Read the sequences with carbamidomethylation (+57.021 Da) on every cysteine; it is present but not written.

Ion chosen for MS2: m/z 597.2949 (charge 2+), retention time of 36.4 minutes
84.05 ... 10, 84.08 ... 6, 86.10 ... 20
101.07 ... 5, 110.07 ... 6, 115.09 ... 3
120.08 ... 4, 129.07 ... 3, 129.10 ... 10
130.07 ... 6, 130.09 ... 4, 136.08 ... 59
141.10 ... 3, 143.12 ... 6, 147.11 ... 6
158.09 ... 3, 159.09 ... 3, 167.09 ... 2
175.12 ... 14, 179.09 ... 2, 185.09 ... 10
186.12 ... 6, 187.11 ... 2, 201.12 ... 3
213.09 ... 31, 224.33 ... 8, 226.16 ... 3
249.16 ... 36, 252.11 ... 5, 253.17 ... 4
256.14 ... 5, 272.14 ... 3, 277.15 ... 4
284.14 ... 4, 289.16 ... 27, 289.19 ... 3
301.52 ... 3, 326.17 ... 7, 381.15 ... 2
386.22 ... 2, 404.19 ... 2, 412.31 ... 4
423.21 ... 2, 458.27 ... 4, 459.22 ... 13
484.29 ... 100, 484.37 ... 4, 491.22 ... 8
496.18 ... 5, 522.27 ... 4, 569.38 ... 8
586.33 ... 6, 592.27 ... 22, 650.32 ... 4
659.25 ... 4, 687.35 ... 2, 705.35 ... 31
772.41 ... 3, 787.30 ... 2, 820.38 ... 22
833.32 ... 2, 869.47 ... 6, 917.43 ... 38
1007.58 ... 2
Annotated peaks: y1 +R at 175.12; y2 +N at 289.16; y3 +D at 404.19; y4 +S at 491.22; y5 +T at 592.27; y6 +L at 705.35; y7 +D at 820.38; y8 +P at 917.43; y8^2+ at 459.22; b2 +YL at 277.15; y1-17 at 158.09; y2-17 at 272.14; y6-18 at 687.35; a2 at 249.16; internal PD-28 at 185.09; internal PD at 213.09; internal LPD at 326.17; imm. L/I at 86.10; imm. Y at 136.08
Peptide matches:
#1 YLPDLTSDNR	very strong
Modified residues: none; Formula: C51H80N14O19; Calculated monoisotopic mass: 1192.5724 Da; Error: +2.4 ppm; Intensity explained: 55%; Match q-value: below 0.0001; Measured neutral mass: 1192.575 Da

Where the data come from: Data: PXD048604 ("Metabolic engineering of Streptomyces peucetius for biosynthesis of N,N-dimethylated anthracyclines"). This sample is of Streptomyces peucetius subsp. caesius origin. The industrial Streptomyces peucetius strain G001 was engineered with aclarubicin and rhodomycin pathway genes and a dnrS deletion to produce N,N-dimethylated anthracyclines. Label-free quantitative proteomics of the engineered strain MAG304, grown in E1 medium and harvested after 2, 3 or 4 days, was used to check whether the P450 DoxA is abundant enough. Digestion: trypsin. The spectra come from Q Exactive HF, and fragmentation was by HCD.